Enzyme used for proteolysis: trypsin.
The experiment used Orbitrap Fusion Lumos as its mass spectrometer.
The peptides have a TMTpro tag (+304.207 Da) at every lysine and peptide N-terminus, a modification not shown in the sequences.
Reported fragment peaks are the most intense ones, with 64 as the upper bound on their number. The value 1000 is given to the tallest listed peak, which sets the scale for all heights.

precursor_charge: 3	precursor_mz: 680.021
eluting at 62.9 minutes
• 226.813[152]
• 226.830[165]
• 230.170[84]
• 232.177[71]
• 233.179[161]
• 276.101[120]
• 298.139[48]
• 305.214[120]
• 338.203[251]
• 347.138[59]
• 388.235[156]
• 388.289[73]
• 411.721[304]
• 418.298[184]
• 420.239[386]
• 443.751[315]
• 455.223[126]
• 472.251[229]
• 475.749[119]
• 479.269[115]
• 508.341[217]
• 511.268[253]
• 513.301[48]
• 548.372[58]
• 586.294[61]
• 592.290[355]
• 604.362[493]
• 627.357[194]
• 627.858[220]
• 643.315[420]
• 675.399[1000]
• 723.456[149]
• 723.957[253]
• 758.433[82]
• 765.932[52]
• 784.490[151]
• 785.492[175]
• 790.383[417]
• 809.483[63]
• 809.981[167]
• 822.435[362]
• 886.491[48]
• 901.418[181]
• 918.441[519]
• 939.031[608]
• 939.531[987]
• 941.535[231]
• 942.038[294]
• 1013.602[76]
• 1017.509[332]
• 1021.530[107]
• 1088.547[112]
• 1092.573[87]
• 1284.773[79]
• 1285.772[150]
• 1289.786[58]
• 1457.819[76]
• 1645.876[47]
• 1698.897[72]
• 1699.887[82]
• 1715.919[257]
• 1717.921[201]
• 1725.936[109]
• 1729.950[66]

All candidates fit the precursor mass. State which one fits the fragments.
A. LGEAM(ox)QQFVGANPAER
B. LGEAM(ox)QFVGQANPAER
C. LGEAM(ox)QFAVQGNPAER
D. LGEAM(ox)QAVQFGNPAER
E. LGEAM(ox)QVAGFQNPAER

Choice D (LGEAM(ox)QAVQFGNPAER).

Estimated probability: 0.90
Interpreted peaks: 675.399 b4, 918.441 y8, 604.362 b3, 643.315 y6, 790.383 y7, 822.435 b5, 1017.509 y9, 472.251 y4, 418.298 b1, 901.418 y8-NH3, 455.223 y4-NH3, 305.214 intact tag, 1088.547 y10, 1021.530 b7, 758.433 b5-CH4SO, 586.294 y5, 347.138 int. AM(ox)Q, 886.491 b6-CH4SO, 298.139 int. PAE